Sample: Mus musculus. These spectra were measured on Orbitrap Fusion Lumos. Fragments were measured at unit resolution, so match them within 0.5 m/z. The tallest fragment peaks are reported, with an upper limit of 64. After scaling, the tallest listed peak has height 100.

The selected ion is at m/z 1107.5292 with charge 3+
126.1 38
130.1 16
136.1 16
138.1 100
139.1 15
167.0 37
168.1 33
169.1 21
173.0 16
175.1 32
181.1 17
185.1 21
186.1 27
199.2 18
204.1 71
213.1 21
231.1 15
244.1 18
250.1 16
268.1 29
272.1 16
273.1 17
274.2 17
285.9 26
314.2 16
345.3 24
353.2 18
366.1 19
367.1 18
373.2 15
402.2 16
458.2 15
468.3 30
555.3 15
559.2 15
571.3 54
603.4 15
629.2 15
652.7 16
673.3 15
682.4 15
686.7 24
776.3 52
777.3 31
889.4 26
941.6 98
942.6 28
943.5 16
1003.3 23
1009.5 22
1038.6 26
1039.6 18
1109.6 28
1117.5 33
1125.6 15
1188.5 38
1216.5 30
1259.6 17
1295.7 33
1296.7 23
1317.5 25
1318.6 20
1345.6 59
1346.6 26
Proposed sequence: RDTSSNDINGGVEPTPSTVSTPS(+79.97)PSADLLGLR (0.35) / RDTSSNDINGGVEPTPSTVST(+79.97)PSPSADLLGLR (0.35) / RDTSSNDINGGVEPTPSTVS(+79.97)TPSPSADLLGLR (0.10) / RDTSSNDINGGVEPT(+79.97)PSTVSTPSPSADLLGLR (0.10)
Peak labels (top candidate):
175.1  y1
345.3  y3
458.2  y4
571.3  y5
941.6  y9
603.4  y11 2+
272.1  b2
373.2  b3
231.1  b4 2+
776.3  b7
1003.3  b9
1117.5  b11
559.2  b11 2+
1216.5  b12
1345.6  b13
673.3  b13 2+
1295.7  y13-H3PO4
244.1  a2
889.4  b8 or y17 2+
1188.5  y11-NH3 or a12
777.3  b7 isotope
942.6  y9 isotope
1296.7  y13-H3PO4 isotope
1346.6  b13 isotope